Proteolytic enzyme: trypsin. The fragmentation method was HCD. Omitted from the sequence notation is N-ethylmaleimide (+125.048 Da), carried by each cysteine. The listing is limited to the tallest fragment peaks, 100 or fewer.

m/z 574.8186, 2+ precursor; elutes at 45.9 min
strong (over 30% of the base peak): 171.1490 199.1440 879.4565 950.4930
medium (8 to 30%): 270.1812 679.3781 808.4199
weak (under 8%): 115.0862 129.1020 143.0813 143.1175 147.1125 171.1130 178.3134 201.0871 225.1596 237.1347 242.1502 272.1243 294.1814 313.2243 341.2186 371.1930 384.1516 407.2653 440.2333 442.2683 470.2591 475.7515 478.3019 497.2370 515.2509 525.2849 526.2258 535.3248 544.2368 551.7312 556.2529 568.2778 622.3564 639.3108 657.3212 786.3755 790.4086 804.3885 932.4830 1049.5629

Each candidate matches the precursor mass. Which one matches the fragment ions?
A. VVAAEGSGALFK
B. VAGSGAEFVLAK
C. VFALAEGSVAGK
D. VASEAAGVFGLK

A fits best. Matching the b and y ions to the spectrum gives 18 for A, 4 for B, 3 for C and 4 for D.

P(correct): 99%
Peak identities:
y(1): 147.1125
y(2): 294.1814
y(3): 407.2653
y(4): 478.3019
y(5): 535.3248
y(6): 622.3564
y(7): 679.3781
y(8): 808.4199
y(9): 879.4565
y(9)++: 440.2333
y(10): 950.4930
y(10)++: 475.7515
y(11): 1049.5629
y(11)++: 525.2849
b(2): 199.1440
b(3): 270.1812
b(4): 341.2186
b(5): 470.2591
y(1)-H2O: 129.1020
y(8)-H2O: 790.4086
y(10)-H2O: 932.4830
a(2): 171.1490
a(4): 313.2243
a(5): 442.2683
AA-CO internal: 115.0862
AA internal: 143.0813
VA-CO internal: 143.1175
VA internal: 171.1130
AE internal: 201.0871
VAA internal: 242.1502
AAE internal: 272.1243
VAAE internal: 371.1930